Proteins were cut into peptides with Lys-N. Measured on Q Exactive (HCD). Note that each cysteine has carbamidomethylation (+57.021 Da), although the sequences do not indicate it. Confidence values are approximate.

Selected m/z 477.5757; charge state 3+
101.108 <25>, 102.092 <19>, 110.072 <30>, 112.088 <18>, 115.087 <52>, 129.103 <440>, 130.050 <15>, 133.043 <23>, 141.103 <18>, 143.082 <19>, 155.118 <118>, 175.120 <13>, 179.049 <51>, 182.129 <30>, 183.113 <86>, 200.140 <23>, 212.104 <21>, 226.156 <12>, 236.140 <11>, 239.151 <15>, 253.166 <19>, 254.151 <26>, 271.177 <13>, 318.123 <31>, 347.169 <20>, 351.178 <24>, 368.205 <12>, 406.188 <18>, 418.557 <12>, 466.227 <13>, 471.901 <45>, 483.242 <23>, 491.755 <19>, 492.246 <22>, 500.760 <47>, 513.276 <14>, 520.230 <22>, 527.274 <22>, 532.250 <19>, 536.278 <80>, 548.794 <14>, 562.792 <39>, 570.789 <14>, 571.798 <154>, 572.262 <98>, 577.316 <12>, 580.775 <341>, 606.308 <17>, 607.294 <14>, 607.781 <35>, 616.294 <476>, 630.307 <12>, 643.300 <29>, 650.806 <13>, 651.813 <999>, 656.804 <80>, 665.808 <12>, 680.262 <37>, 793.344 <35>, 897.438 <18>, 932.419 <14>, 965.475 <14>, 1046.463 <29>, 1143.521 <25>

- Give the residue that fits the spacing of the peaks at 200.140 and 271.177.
  The gap is 71.037, which matches alanine (A), residue mass 71.037.

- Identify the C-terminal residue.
  C, that is, cysteine.

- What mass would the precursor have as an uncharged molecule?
  That works out to 1429.705 Da: (m/z − 1.00728) × 3.

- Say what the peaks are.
  101.108: a1
112.088: imm(R-NH3)
115.087: int AA-CO
133.043: imm(C(cam))
143.082: int AA
179.049: y1
182.129: b2-H2O
183.113: b2-NH3
200.140: b2
212.104: int PN
253.166: b3-H2O
254.151: b3-NH3
271.177: b3
318.123: y2-NH3
368.205: int PNR
406.188: y3
471.901: parent-NH3^3+
520.230: y4
532.250: y8^2+
548.794: b10^2+
572.262: y9-NH3^2+
580.775: y9^2+
607.781: y10-NH3^2+
616.294: y10^2+
643.300: y11-NH3^2+
651.813: y11^2+
680.262: y5
793.344: y6
932.419: y7-NH3
1046.463: y8-NH3
1143.521: y9-NH3

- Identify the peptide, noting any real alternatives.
  KAAPNRLCNARC
Assignment confidence: 0.99